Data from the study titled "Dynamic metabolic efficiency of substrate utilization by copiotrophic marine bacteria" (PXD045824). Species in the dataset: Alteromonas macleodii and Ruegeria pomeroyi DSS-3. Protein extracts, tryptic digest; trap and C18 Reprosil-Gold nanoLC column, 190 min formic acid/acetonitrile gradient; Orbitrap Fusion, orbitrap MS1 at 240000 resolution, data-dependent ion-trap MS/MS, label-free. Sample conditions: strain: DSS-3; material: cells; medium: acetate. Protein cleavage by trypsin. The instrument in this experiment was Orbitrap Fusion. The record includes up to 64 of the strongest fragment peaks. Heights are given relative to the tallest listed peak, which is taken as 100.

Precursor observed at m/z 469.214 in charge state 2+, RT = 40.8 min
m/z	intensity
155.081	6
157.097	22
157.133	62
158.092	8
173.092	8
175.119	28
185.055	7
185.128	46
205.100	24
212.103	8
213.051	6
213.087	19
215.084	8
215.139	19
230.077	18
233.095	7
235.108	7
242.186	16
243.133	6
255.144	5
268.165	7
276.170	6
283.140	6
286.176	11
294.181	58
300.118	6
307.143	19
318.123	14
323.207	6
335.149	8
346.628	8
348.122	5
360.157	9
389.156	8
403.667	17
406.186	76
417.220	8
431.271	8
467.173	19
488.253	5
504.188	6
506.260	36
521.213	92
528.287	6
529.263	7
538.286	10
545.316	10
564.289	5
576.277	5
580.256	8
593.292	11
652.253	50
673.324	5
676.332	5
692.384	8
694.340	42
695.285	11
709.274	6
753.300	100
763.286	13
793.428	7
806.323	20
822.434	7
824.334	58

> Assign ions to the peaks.
y1 = 175.12 | y2 = 335.15 | y3 = 406.19 | y4 = 521.21 | y5 = 652.25 | y6 = 753.30 | y7 = 824.33 | b2 = 185.13 | b3 = 286.18 | b4 = 417.22 | y1-NH3 = 158.09 | y2-NH3 = 318.12 | y3-NH3 = 389.16 | y4-NH3 = 504.19 | y7-H2O = 806.32 | y7-H2O++ = 403.67 | b3-H2O = 268.17 | a2 = 157.13 | int(AT-H2O) = 155.08 | int(AT) = 173.09 | int(TM-CO) = 205.10 | int(TM-H2O) = 215.08 | int(TM) = 233.10 | int(TMD) = 348.12

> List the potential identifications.
LATMDAC[+57.0215]R
Estimated confidence: 0.99
Likely interfering peptide: LKTSPDFK, 2+, precursor 468.26. Ions: b2 = 242.19 | y2 = 294.18 | y4 = 506.26 | y5 = 593.29 | y6 = 694.34 | y7 = 822.43